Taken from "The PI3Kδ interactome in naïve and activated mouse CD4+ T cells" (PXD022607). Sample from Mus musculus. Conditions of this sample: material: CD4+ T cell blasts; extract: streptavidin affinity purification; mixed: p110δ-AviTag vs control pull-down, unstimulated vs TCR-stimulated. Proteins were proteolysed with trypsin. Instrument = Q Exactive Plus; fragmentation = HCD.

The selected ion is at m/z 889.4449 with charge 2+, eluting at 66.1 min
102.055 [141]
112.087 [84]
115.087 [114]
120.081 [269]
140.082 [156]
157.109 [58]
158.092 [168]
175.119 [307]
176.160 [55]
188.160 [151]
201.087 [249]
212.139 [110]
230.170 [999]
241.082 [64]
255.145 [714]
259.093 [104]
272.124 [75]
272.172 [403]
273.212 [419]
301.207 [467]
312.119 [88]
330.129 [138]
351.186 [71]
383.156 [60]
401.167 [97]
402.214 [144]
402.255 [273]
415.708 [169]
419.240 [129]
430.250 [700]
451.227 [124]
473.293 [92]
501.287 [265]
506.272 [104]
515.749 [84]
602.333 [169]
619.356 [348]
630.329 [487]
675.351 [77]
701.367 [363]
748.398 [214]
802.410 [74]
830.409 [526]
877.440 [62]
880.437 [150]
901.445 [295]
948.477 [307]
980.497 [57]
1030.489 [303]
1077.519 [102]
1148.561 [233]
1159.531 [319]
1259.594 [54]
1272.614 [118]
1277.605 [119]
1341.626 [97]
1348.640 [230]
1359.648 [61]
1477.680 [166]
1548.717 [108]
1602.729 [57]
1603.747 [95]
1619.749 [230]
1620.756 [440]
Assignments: 175.119 y1 | 272.172 y2 | 419.240 y3 | 506.272 y4 | 619.356 y5 | 748.398 y6 | 877.440 y7 | 948.477 y8 | 1077.519 y9 | 1148.561 y10 | 1277.605 y11 | 1348.640 y12 | 1477.680 y13 | 301.207 b1 | 430.250 b2 | 501.287 b3 | 630.329 b4 | 701.367 b5 | 830.409 b6 | 901.445 b7 | 1030.489 b8 | 1159.531 b9 | 1272.614 b10 | 1359.648 b11 | 157.109 y1-H2O | 158.092 y1-NH3 | 255.145 y2-NH3 | 402.214 y3-NH3 | 602.333 y5-NH3 | 1259.594 y11-H2O | 1341.626 b11-H2O | 273.212 a1 | 402.255 a2 | 473.293 a3 | 802.410 a6 | 880.437 parent-H2O++ | 201.087 int(EA) | 241.082 int(EE-H2O) | 259.093 int(EE) | 272.124 int(AEA) | 312.119 int(EAE-H2O) | 330.129 int(EAE) | 401.167 int(EAEA) | 102.055 imm(E) | 112.087 imm(R-NH3) | 120.081 imm(F) | 230.170 intact tag
Peptide matches: {"[+229.1629]-AEAEAQ[+0.9840]AEELSFPR": "near certain"}
Chemical formula: C74[13C]4H121N18[15N]O28; Error: +1.1 ppm; Explained intensity: 84%; Backbone bonds with an ion: 13 of 13